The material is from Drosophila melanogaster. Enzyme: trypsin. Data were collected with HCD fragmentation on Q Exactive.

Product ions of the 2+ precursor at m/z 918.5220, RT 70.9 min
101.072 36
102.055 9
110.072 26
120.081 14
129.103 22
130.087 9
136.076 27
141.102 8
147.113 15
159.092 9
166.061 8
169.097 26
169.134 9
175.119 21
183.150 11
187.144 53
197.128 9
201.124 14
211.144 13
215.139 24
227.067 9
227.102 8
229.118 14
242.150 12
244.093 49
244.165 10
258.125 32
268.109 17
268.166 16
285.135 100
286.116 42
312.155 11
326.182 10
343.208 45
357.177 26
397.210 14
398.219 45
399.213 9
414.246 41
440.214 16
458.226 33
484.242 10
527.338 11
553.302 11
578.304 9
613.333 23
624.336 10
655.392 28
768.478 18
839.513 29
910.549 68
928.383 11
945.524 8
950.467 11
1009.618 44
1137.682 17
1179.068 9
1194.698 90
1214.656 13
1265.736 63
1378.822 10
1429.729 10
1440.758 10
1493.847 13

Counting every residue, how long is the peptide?
A total of 18 residues.

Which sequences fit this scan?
{"TIQDLAGQVAAIQIAPAR": "very strong"}

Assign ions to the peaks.
y12 at 1194.698 | y9 at 910.549 | y13 at 1265.736 | a2 at 187.144 | internal-QD at 244.093 | y3 at 343.208 | y10 at 1009.618 | y4 at 414.246 | immonium Q at 101.072 | b4 at 458.226 | y8 at 839.513 | y6 at 655.392 | internal-AP at 169.097 | internal-IQD at 357.177 | b2 at 215.139 | y1 at 175.119 | y7 at 768.478 | y11 at 1137.682 | b4-H2O at 440.214 | internal-DL at 229.118 | internal-DL-CO at 201.124 | b15 at 1493.847 | internal-IQ at 242.150 | b5-H2O at 553.302 | y14 at 1378.822 | y3-NH3 at 326.182 | b6-H2O at 624.336 | b2-H2O at 197.128 | internal-AP-CO at 141.102

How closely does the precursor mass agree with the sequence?
Since the calculated m/z is 918.5205, the error works out to +1.6 ppm.

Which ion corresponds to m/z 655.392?
m/z 655.392 is identified as y6, representing the last 6 residues (QIAPAR), charge 1+.